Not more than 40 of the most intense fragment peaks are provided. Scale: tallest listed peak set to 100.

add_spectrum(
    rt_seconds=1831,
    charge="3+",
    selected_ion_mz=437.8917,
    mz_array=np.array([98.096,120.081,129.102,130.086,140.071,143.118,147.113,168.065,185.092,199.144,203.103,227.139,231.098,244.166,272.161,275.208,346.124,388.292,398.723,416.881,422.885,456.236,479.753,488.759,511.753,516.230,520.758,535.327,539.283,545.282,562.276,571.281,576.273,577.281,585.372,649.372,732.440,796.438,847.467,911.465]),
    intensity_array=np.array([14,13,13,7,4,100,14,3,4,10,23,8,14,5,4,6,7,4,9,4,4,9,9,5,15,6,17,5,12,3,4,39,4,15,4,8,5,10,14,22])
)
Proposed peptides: {"(cam)-ITEDFNM(ox)LKK": "85%", "none of these": "15%"}
Formula: C57H94N14O19S; Calculated monoisotopic mass: 1310.6540 Da; Precursor mass error: -0.6 ppm; Matched intensity: 83%; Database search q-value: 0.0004; From protein: Mitotic chromosome and X-chromosome-associated protein mix-1 (mix-1, Q09591); Residues: 1023-1032; Species: Caenorhabditis elegans; Neutral mass: 1310.653 Da
Peaks accounted for: 147.113: y1 +K; 275.208: y2 +K; 388.292: y3 +L; 535.327: y4 +M(ox); 649.372: y5 +N; 796.438: y6 +F; 398.723: y6++; 911.465: y7 +D; 456.236: y7++; 520.758: y8++ +E; 571.281: y9++ +T; 272.161: b2 +(cam)-IT; 516.230: b4 +ED; 129.102: y1-H2O; 130.086: y1-NH3; 585.372: y5-CH4SO; 732.440: y6-CH4SO; 847.467: y7-CH4SO; 488.759: y8-CH4SO++; 511.753: y8-H2O++; 539.283: y9-CH4SO++; 562.276: y9-H2O++; 143.118: a1; 244.166: a2; 203.103: internal TE-CO; 231.098: internal TE; 346.124: internal TED; 120.081: F immonium

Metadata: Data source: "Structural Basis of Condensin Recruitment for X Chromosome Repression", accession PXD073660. Sample source (organism): Caenorhabditis elegans. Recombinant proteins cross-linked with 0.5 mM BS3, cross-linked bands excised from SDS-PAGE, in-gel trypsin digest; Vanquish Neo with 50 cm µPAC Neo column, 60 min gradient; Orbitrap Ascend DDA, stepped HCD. Conditions of this sample: treatment: BS3 cross-linking; dose: 0.5 mM BS3; extract: in-gel trypsin digest of cross-linked bands. Proteolytic enzyme: trypsin. The spectra were recorded on Orbitrap Ascend.